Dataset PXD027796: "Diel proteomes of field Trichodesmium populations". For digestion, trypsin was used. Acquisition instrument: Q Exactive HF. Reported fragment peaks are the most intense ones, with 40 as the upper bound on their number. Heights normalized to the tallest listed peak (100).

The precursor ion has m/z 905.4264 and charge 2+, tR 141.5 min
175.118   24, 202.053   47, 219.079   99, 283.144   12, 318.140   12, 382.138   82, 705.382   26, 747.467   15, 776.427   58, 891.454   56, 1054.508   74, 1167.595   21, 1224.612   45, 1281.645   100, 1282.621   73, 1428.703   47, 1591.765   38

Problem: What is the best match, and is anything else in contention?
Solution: AM[+15.9949]YFGGLYDATTQTVR - 99%

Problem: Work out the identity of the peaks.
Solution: 175.12 (y_1); 219.08 (b_2); 318.14 (b_3-CH4SO); 382.14 (b_3); 705.38 (y_6); 776.43 (y_7); 891.45 (y_8); 1054.51 (y_9); 1167.60 (y_10); 1224.61 (y_11); 1281.65 (y_12); 1428.70 (y_13); 1591.77 (y_14)

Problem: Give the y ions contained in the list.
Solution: y1, y6, y7, y8, y9, y10, y11, y12, y13 and y14.

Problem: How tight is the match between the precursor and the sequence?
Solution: Computed m/z 905.4274, giving -1.2 ppm error.